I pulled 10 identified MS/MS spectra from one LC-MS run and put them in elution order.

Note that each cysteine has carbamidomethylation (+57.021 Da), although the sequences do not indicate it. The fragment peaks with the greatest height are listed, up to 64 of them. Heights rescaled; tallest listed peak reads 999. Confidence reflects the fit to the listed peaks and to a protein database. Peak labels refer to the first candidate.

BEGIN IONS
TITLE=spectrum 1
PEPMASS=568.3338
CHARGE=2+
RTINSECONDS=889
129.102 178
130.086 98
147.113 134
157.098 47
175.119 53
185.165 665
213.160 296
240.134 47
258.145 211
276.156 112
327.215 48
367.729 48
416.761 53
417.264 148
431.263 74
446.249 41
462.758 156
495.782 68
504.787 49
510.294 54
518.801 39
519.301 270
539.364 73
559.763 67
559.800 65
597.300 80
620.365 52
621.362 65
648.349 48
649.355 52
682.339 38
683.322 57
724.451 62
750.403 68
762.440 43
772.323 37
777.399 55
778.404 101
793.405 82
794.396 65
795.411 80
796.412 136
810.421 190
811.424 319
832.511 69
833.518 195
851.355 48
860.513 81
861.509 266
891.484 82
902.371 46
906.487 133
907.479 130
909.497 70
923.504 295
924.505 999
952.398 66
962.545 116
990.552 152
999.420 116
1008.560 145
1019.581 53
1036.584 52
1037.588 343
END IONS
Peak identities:
| m/z | ion |
|---|---|
| 147.113 | y1 +K |
| 276.156 | y2 +E |
| 597.300 | y5 +PSH |
| 810.421 | y7 +GR |
| 923.504 | y8 +L |
| 1036.584 | y9 +L |
| 518.801 | y9²⁺ |
| 213.160 | b2 +VL |
| 539.364 | b5 +LGR |
| 860.513 | b8 +PSH |
| 129.102 | y1-H2O |
| 130.086 | y1-NH3 |
| 258.145 | y2-H2O |
| 793.405 | y7-NH3 |
| 906.487 | y8-NH3 |
| 185.165 | a2 |
| 832.511 | a8 |
| 327.215 | int(LGR) |
Candidate: VLLGRPSHEK - 0.99
Intensity explained: 35%
Bond coverage: 6 of 9
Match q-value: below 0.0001
Protein: Iodotyrosine deiodinase 1 (Iyd, Q9DCX8)
Neutral mass: 1134.653 Da
Order taken from the database: G4-R5, P6-H8

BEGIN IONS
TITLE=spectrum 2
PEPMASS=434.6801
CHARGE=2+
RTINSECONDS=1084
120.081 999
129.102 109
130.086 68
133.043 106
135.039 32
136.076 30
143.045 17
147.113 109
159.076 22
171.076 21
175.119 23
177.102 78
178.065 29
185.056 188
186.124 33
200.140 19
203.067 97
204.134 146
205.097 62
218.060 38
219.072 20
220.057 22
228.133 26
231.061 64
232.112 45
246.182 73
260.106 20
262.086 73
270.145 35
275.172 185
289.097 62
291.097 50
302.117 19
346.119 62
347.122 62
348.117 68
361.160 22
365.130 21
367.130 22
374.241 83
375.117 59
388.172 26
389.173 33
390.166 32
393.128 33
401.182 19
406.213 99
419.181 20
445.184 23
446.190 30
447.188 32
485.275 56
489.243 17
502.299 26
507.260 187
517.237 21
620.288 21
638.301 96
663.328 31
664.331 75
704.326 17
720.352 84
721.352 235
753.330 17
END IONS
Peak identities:
| m/z | ion |
|---|---|
| 147.113 | y1 +K |
| 246.182 | y2 +V |
| 406.213 | y3 +C |
| 507.260 | y4 +T |
| 638.301 | y5 +M |
| 753.330 | y6 +D |
| 231.061 | b2 +DD |
| 129.102 | y1-H2O |
| 130.086 | y1-NH3 |
| 620.288 | y5-H2O |
| 203.067 | a2 |
| 133.043 | imm. C(cam) |
Candidate: DDMTCVK - 0.99
Intensity explained: 23%
Bond coverage: 6 of 6
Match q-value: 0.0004
Protein: 4-trimethylaminobutyraldehyde dehydrogenase (Aldh9a1, Q9JLJ2)
Neutral mass: 867.346 Da
Order taken from the database: none
Likely interfering peptide: FGCQVAGK, charge 2, m/z 433.71; its peaks: y2 204.134, b2 205.097, y3 275.172, b3 365.130, y4 374.241, y5 502.299

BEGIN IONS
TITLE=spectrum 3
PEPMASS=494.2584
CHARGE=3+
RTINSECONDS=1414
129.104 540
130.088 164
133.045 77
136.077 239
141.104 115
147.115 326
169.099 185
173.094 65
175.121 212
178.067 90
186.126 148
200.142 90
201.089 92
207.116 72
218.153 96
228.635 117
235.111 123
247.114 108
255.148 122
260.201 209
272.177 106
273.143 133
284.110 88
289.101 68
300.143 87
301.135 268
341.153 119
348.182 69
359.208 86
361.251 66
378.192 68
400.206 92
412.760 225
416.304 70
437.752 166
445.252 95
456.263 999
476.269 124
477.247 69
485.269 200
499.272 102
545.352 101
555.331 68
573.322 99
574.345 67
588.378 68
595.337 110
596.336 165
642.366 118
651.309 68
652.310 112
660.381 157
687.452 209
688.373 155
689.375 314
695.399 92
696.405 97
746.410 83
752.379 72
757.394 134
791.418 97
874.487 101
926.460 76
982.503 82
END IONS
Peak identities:
| m/z | ion |
|---|---|
| 175.121 | y1 +R |
| 272.177 | y2 +P |
| 359.208 | y3 +S |
| 456.263 | y4 +P |
| 228.635 | y4²⁺ |
| 555.331 | y5 +V |
| 642.366 | y6 +S |
| 757.394 | y7 +D |
| 982.503 | y9 +PQ |
| 200.142 | b2 +AK |
| 499.272 | b5 +PAM |
| 596.336 | b6 +P |
| 926.460 | b9 +QDS |
| 255.148 | y2-NH3 |
| 300.143 | int(PAM) |
| 341.153 | int(PQD) |
Candidate: AKPAMPQDSVPSPR - 0.99
Intensity explained: 29%
Bond coverage: 10 of 13
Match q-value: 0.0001
Protein: ATP-citrate synthase (Acly, Q3V117)
Neutral mass: 1479.753 Da
Order taken from the database: A1-K2, P3-M5

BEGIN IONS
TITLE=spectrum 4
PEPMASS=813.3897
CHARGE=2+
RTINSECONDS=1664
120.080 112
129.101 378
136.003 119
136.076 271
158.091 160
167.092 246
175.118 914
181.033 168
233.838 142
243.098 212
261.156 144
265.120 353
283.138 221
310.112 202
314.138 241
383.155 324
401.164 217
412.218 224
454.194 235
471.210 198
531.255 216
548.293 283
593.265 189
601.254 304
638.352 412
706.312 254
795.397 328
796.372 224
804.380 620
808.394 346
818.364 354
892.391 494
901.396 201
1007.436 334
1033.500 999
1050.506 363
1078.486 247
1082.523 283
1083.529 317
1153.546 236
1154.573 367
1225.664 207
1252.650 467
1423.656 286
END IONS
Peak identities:
| m/z | ion |
|---|---|
| 175.118 | y1 +R |
| 808.394 | y6 |
| 1033.500 | y8 +PQ |
| 593.265 | b5 |
| 818.364 | b7 +PQ |
| 1078.486 | b9 +PY |
| 158.091 | y1-NH3 |
| 531.255 | y4-NH3 |
| 265.120 | a2 |
| 804.380 | p-H2O²⁺ |
| 120.080 | imm. F |
| 136.076 | imm. Y |
Candidate: EYSGRPQPYPFER - 0.90
Intensity explained: 36%
Bond coverage: 4 of 12
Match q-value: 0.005
Protein: Mitochondrial coenzyme A transporter SLC25A42 (Slc25a42, Q8R0Y8)
Neutral mass: 1624.765 Da
Order taken from the database: E1-R5, P6-Q7, P8-Y9, P10-E12

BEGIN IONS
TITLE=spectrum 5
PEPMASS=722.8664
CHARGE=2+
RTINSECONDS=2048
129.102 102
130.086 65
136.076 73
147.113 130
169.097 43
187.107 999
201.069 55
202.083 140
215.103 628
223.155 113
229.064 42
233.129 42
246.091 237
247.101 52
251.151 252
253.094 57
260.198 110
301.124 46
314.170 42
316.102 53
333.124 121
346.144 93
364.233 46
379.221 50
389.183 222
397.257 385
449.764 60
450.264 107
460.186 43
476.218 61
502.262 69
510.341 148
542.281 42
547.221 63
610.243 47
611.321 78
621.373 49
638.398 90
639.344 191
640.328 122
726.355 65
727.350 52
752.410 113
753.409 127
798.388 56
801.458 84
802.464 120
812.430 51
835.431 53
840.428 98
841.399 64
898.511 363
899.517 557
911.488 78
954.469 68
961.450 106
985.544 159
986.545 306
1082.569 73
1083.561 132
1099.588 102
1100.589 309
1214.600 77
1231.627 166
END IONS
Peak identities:
| m/z | ion |
|---|---|
| 147.113 | y1 +K |
| 260.198 | y2 +I |
| 397.257 | y3 +H |
| 510.341 | y4 +I |
| 638.398 | y5 +Q |
| 801.458 | y6 +Y |
| 898.511 | y7 +P |
| 449.764 | y7²⁺ |
| 985.544 | y8 +S |
| 1099.588 | y9 +N |
| 215.103 | b2 +DV |
| 346.144 | b3 +M |
| 460.186 | b4 +N |
| 547.221 | b5 +S |
| 129.102 | y1-H2O |
| 130.086 | y1-NH3 |
| 621.373 | y5-NH3 |
| 1082.569 | y9-NH3 |
| 187.107 | a2 |
| 202.083 | int(NS) |
| 223.155 | int(IH-CO) |
| 246.091 | int(MN) |
| 251.151 | int(IH) |
| 333.124 | int(MNS) |
| 364.233 | int(IHI) |
| 389.183 | int(PYQ) |
| 502.262 | int(PYQI) |
| 752.410 | int(PYQIHI) |
| 136.076 | imm. Y |
Candidate: DVMNSPYQIHIK - 0.99
Intensity explained: 59%
Bond coverage: 10 of 11
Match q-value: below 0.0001
Protein: Bile acid-CoA:amino acid N-acyltransferase (Baat, Q91X34)
Neutral mass: 1443.718 Da
Order taken from the database: D1-V2

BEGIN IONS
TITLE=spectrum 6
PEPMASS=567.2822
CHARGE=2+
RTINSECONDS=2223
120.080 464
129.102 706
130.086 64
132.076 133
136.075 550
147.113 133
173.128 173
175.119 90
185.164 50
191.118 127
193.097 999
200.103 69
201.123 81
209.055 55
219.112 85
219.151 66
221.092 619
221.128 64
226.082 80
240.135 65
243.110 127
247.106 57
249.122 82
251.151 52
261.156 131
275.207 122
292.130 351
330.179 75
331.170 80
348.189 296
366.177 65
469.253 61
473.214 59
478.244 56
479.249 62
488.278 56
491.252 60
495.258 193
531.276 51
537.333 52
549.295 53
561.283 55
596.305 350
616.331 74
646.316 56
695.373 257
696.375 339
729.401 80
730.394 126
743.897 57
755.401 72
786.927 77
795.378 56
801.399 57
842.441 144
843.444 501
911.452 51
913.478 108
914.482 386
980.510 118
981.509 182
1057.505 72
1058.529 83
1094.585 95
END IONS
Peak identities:
| m/z | ion |
|---|---|
| 147.113 | y1 +K |
| 261.156 | y2 +N |
| 348.189 | y3 +S |
| 495.258 | y4 +F |
| 596.305 | y5 +T |
| 695.373 | y6 +V |
| 842.441 | y7 +F |
| 913.478 | y8 +A |
| 221.092 | b2 +GY |
| 292.130 | b3 +A |
| 129.102 | y1-H2O |
| 130.086 | y1-NH3 |
| 330.179 | y3-H2O |
| 1058.529 | y9-H2O |
| 193.097 | a2 |
| 173.128 | int(VT-CO) |
| 191.118 | int(AF-CO) |
| 201.123 | int(VT) |
| 219.112 | int(AF) |
| 221.128 | int(TF-CO) |
| 249.122 | int(TF) |
| 120.080 | imm. F |
| 136.075 | imm. Y |
Candidate: GYAFVTFSNK - 0.90
Intensity explained: 60%
Bond coverage: 8 of 9
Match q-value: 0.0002
Protein: APOBEC1 complementation factor (A1cf, Q5YD48)
Neutral mass: 1132.550 Da
Order taken from the database: G1-Y2

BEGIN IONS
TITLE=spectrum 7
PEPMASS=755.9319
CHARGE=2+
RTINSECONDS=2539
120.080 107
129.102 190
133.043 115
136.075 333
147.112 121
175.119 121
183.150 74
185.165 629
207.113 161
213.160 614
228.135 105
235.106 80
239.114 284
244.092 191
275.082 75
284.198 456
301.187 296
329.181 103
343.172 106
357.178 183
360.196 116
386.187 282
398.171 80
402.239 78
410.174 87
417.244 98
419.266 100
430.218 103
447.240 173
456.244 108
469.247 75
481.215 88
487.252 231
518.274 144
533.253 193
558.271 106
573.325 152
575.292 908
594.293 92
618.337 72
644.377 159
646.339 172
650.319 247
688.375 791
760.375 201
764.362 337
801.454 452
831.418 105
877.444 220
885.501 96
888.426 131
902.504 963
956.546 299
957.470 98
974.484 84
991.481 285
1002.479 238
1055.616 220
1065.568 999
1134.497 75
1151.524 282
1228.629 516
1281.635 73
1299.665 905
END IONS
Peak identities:
| m/z | ion |
|---|---|
| 147.112 | y1 +K |
| 417.244 | y4 +QAA |
| 573.325 | y6 +GV |
| 644.377 | y7 +A |
| 885.501 | y9 +QL |
| 956.546 | y10 +A |
| 1055.616 | y11 +V |
| 244.092 | b3 +GDA |
| 357.178 | b4 +L |
| 456.244 | b5 +V |
| 129.102 | y1-H2O |
| 329.181 | a4 |
Candidate: GDALVVAQLAGVQAAK - 0.90
Intensity explained: 12%
Bond coverage: 9 of 15
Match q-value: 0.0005
Protein: Molybdenum cofactor biosynthesis protein 1 (Mocs1, Q5RKZ7)
Neutral mass: 1509.849 Da
Order taken from the database: G1-A3, Q8-L9, G11-V12, Q13-A15
Likely interfering peptide: LVAYYTLIGASGQR, charge 2, m/z 756.42; its peaks: y1 175.119, b2 213.160, b3 284.198, y3 360.196, y6 575.292, y7 688.375, y8 801.454, y9 902.504, y10 1065.568, y11 1228.629, y12 1299.665

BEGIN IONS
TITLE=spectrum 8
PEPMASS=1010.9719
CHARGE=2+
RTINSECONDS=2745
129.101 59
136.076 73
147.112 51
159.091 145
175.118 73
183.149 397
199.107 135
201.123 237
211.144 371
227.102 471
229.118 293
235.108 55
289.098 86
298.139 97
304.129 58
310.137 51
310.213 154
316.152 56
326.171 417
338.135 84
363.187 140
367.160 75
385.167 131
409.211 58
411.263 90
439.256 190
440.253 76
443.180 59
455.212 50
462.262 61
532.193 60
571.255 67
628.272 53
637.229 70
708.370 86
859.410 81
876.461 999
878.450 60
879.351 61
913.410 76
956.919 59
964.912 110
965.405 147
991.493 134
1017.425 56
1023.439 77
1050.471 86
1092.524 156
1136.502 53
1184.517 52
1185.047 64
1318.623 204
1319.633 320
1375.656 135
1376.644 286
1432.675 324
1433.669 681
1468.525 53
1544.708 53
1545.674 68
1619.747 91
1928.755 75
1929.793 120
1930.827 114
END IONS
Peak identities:
| m/z | ion |
|---|---|
| 175.118 | y1 +R |
| 708.370 | y6 |
| 876.461 | y8 +PA |
| 991.493 | y9 +D |
| 1092.524 | y10 +T |
| 1318.623 | y12 +PE |
| 1375.656 | y13 +G |
| 1432.675 | y14 +G |
| 229.118 | b2 +DL |
| 316.152 | b3 +S |
| 298.139 | b3-H2O |
| 385.167 | b4-H2O |
| 571.255 | b5-H2O |
| 628.272 | b6-H2O |
| 201.123 | a2 |
| 443.180 | int(PETD) |
| 159.091 | imm. W |
| 1319.633 | y12+i |
Candidate: DLSSWGGPETDPASTMTLR - 0.99
Intensity explained: 38%
Bond coverage: 10 of 18
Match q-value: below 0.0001
Protein: Protein mono-ADP-ribosyltransferase PARP9 (Parp9, Q8CAS9)
Neutral mass: 2019.929 Da
Order taken from the database: D1-L2, S4-W5, P8-E9, P12-A13, S14-L18

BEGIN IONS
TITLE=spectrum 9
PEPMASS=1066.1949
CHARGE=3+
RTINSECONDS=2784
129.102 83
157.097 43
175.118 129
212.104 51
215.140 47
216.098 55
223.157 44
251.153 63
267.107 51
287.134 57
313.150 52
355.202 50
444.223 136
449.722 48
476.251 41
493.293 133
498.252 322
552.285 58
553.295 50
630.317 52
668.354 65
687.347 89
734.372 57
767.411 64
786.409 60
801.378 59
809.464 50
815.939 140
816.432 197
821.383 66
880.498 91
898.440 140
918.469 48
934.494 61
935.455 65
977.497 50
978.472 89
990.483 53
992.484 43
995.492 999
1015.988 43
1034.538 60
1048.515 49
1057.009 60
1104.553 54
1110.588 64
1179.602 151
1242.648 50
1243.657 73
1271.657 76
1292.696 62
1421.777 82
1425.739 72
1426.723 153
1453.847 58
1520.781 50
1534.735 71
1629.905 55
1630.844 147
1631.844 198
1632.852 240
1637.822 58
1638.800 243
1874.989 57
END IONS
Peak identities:
| m/z | ion |
|---|---|
| 175.118 | y1 +R |
| 444.223 | y4 +PGD |
| 630.317 | y6 +SV |
| 801.378 | y8 +NG |
| 898.440 | y9 +P |
| 449.722 | y9²⁺ |
| 995.492 | y10 +P |
| 498.252 | y10²⁺ |
| 1179.602 | y12 +LA |
| 1292.696 | y13 +I |
| 1520.781 | y15 +VE |
| 1874.989 | y18 +PEK |
| 157.097 | b2 +GV |
| 687.347 | b7 |
| 786.409 | b8 +V |
| 1425.739 | b28²⁺ |
| 977.497 | y10-H2O |
| 978.472 | y10-NH3 |
| 1048.515 | y11-H2O |
| 1631.844 | y16-NH3 |
| 815.939 | y16-H2O²⁺ |
| 816.432 | y16-NH3²⁺ |
| 1057.009 | b20-H2O²⁺ |
| 129.102 | a2 |
| 212.104 | int(PN) |
| 216.098 | int(SQ) |
| 287.134 | int(SQA) |
| 1632.852 | y16-NH3+i |
Candidate: GVLSQAMVMCASSPEKVEILAPPNGSVPGDR - 0.90
Intensity explained: 60%
Bond coverage: 14 of 30
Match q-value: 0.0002
Protein: Aminoacyl tRNA synthase complex-interacting multifunctional protein 1 (Aimp1, P31230)
Neutral mass: 3195.563 Da
Order taken from the database: G1-V2, L3-M7, M9-S13, P14-K16, V17-E18, L20-A21, N24-G25, S26-V27, G29-D30

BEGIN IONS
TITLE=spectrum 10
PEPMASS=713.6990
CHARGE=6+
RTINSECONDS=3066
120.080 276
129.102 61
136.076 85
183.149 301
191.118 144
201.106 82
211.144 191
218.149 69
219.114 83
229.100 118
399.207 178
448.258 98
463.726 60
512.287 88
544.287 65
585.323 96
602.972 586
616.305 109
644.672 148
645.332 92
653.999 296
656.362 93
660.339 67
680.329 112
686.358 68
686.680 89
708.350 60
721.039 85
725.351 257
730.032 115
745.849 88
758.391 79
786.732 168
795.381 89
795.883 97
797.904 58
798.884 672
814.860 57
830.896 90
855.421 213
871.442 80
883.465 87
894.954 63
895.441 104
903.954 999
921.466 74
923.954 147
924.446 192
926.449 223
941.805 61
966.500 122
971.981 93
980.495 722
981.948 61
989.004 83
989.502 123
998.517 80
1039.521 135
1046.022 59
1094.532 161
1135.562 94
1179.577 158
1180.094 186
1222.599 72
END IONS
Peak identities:
| m/z | ion |
|---|---|
| 218.149 | y2 +AK |
| 448.258 | y4 +MV |
| 585.323 | y5 +H |
| 656.362 | y6 +A |
| 883.465 | y8 +NI |
| 998.517 | y9 +D |
| 1135.562 | y10 +H |
| 725.351 | y13²⁺ +GEQ |
| 798.884 | y14²⁺ +F |
| 855.421 | y15²⁺ +L |
| 903.954 | y16²⁺ +P |
| 602.972 | y16³⁺ |
| 989.004 | y18²⁺ +GI |
| 921.466 | y25³⁺ |
| 219.114 | b2 +AF |
| 926.449 | b10 |
| 463.726 | b10²⁺ |
| 1039.521 | b11 +L |
| 758.391 | b15²⁺ |
| 895.441 | b17²⁺ +HH |
| 923.954 | b18²⁺ +G |
| 616.305 | b18³⁺ |
| 980.495 | b19²⁺ +I |
| 653.999 | b19³⁺ |
| 686.358 | b20³⁺ +P |
| 1094.532 | b21²⁺ +M |
| 730.032 | b21³⁺ |
| 1179.577 | b23²⁺ +IG |
| 786.732 | b23³⁺ |
| 129.102 | y1-H2O |
| 894.954 | y16-H2O²⁺ |
| 971.981 | b19-NH3²⁺ |
| 191.118 | a2 |
| 183.149 | int(IP-CO) |
| 201.106 | int(PM-CO) |
| 211.144 | int(IP) |
| 229.100 | int(PM) |
| 399.207 | int(GIPM) |
| 512.287 | int(PMIGI) |
| 120.080 | imm. F |
| 136.076 | imm. Y |
| 989.502 | y18²⁺+i |
Candidate: AFITHGGANGLYEAIHHGIPMIGIPLFGEQHDNIAHMVAK - 0.99
Intensity explained: 80%
Bond coverage: 22 of 39
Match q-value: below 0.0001
Protein: UDP-glucuronosyltransferase (Ugt2b36, Q3UEP4)
Neutral mass: 4276.150 Da
Order taken from the database: A1-F2, I3-G10, Y12-I15, G28-Q30, N33-I34, M37-V38, A39-K40

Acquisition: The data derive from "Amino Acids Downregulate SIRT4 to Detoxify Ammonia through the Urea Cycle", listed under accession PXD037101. Taxonomy: Mus musculus. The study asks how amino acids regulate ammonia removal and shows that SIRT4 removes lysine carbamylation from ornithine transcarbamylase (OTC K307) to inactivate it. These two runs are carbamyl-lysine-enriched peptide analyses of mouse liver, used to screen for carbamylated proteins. Experimental condition: material: liver; extract: carbamyl-lysine peptide immunoenrichment. The protease used was trypsin. Measured on Orbitrap Fusion Lumos (HCD).